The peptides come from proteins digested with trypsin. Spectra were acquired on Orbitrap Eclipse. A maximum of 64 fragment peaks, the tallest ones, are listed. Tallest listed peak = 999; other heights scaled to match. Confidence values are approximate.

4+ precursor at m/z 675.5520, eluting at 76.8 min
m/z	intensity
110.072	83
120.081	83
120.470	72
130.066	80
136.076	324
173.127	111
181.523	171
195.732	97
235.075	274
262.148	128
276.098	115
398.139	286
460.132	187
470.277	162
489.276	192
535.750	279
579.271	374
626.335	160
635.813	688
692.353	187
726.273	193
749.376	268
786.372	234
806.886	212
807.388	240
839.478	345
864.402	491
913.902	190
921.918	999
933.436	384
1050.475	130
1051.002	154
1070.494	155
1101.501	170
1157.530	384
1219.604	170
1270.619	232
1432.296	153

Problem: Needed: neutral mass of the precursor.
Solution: Taking the proton mass 1.00728 off the m/z and then multiplying by 4 gives 2698.179 Da.

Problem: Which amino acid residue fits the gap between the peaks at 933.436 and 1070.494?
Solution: The gap amounts to 137.058; the matching residue is histidine (H) at residue mass 137.059.

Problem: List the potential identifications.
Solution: M[Oxidation]SYTTGSIDDDNILSHFC[Carbamidomethyl]HNISR (99%)

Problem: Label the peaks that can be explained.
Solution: y2 = 262.148 | y4 = 489.276 | y5 = 626.335 | y6 = 786.372 | y7 = 933.436 | y8 = 1070.494 | y8++ = 535.750 | y9 = 1157.530 | y9++ = 579.271 | y10 = 1270.619 | y10++ = 635.813 | y11++ = 692.353 | y12++ = 749.376 | y13++ = 806.886 | y14++ = 864.402 | y15++ = 921.918 | y18++ = 1050.475 | b2 = 235.075 | b3 = 398.139 | b7-H2O = 726.273 | int DDDN = 460.132 | H immonium = 110.072 | F immonium = 120.081 | Y immonium = 136.076 | y13++ 13C = 807.388

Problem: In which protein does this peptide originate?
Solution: Glucose-6-phosphate 1-dehydrogenase (TGME49_294200, A0A125YWK7), residues 136 to 158.

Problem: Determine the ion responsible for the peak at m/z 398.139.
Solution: The m/z 398.139 peak is b3, meaning the first 3 residues (MSY), charge 1+.

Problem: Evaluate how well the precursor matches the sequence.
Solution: Taking 675.5511 as the calculated m/z, the error equals +1.4 ppm.

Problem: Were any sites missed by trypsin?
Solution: Zero.